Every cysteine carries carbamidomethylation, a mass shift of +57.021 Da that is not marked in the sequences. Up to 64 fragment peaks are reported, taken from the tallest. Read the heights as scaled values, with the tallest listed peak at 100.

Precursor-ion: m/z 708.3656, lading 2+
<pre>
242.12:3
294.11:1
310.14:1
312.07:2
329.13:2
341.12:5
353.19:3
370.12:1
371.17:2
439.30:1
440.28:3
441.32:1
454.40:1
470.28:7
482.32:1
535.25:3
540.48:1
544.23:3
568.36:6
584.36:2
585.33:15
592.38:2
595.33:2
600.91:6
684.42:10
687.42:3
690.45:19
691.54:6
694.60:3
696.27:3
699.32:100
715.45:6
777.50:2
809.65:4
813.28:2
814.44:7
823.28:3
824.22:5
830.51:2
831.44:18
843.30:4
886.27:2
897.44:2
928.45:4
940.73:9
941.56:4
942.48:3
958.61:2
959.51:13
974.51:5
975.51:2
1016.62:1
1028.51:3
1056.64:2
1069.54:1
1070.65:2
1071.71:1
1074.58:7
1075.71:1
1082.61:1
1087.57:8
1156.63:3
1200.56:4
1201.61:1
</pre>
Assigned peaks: y2 at 242.12; y3 at 371.17; y4 at 470.28; y6 at 684.42; y8 at 959.51; y9 at 1087.57; y10 at 1200.56; y10^2 at 600.91; y3-H2O at 353.19; b4-NH3 at 440.28; b6-NH3 at 715.45; b8-H2O at 928.45; b9-NH3 at 1028.51; b10-H2O at 1156.63; y5 or b5 at 585.33; y7 or b7 at 831.44; p-H2O^2 at 699.32; y10 13C at 1201.61
Proposed peptide: QSIQQFVDVESK(+8.01)
Confidence: almost certain
Modified residues: a heavy SILAC label on K12 | Elemental formula: C55[13C]6H98N14[15N]2O22 | Theoretical neutral mass: 1414.7184 Da | Bond coverage: 7 of 11 | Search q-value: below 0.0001 | From protein: Dynamin N-terminal domain-containing protein (NWMN_1351, A0A0H3KGG7) | Residues: 860-871 | Neutral mass: 1414.717 Da

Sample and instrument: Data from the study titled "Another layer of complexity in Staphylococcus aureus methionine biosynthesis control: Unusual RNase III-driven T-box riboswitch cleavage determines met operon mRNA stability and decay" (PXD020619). Taxonomy: Staphylococcus aureus subsp. aureus str. Newman. Sample details: strain: Newman; material: cells; medium: chemically defined medium without methionine; treatment: methionine addition after methionine deprivation; dose: 10 mM methionine. Peptides were produced with trypsin as the protease. Fragment tolerance: 0.5 m/z.